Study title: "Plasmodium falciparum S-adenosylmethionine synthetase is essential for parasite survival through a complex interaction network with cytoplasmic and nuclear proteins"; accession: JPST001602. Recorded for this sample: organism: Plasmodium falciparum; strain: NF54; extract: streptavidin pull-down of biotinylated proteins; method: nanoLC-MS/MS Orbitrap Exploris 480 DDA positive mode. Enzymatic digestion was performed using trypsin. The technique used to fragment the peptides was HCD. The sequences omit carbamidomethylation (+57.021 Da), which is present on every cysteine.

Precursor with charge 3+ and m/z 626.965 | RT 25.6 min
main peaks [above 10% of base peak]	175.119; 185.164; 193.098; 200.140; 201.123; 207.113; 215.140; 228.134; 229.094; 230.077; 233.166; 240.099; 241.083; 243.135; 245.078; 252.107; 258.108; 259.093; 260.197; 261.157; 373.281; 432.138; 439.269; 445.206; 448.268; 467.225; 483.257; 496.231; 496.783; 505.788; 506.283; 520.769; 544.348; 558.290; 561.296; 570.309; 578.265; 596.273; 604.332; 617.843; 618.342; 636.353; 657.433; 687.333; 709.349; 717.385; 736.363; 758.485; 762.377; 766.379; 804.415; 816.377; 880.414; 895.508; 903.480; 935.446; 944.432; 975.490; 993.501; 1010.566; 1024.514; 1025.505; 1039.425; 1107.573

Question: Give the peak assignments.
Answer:
m/z 260.197: y2
m/z 373.281: y3
m/z 717.385: y6
m/z 804.415: y7
m/z 935.446: y8
m/z 445.206: b4
m/z 558.290: b5
m/z 687.333: b6
m/z 816.377: b7
m/z 944.432: b8
m/z 432.138: SNDD internal

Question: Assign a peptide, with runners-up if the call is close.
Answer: KNDSLEEQMSNDDIIK
Confidence: 99%
Could also be: n/a
Apparently also in the isolation window: LEDHTIGNLIK (2+, m/z 626.85): b2 243.135, y5 544.348, b5 596.273, y6 657.433, b6 709.349, b7 766.379, b8 880.414, b9 993.501, y9 1010.566